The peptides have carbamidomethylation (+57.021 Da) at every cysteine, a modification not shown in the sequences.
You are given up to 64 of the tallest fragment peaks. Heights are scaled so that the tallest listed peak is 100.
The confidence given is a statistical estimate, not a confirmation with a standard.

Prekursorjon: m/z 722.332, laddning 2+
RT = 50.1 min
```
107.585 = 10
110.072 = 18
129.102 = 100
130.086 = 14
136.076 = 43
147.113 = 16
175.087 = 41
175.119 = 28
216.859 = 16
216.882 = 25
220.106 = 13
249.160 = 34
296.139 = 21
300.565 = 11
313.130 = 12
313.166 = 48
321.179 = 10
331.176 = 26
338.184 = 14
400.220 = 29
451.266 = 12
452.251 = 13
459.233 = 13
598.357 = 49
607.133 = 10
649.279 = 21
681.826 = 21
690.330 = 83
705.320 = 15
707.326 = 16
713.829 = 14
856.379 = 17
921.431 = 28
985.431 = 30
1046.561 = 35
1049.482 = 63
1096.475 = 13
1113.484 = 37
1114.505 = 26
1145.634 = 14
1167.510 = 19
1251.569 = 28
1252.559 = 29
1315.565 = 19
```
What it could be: {"KW(+15.99)QEEM(+15.99)ELYR": "90%"}
Chemical formula: C63H94N16O21S; Calculated mass: 1442.6500 Da; Explained intensity: 39%; Bonds covered: 7 of 9; Source protein: Apolipoprotein A-I (APOA1, P02647); Protein positions: 131-140; Neutral mass: 1442.649 Da
Labelled peaks: 690.330 -> precursor-CH4SO^2+; 313.166 -> b2-H2O; 136.076 -> immonium Y; 1113.484 -> y8; 985.431 -> y7; 175.119 -> y1; 1251.569 -> y9-CH4SO; 921.431 -> y7-CH4SO; 331.176 -> b2; 649.279 -> y9-H2O^2+; 1315.565 -> y9; 856.379 -> y6; 338.184 -> y2; 459.233 -> b3; 451.266 -> y3

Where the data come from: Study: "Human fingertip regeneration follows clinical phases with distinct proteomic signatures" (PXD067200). Sample species: Homo sapiens. Recorded for this sample: material: wound fluid; clinical group: fingertip amputation wound; treatment: silicone finger cap. Digested with trypsin. Acquisition was done on Q Exactive HF.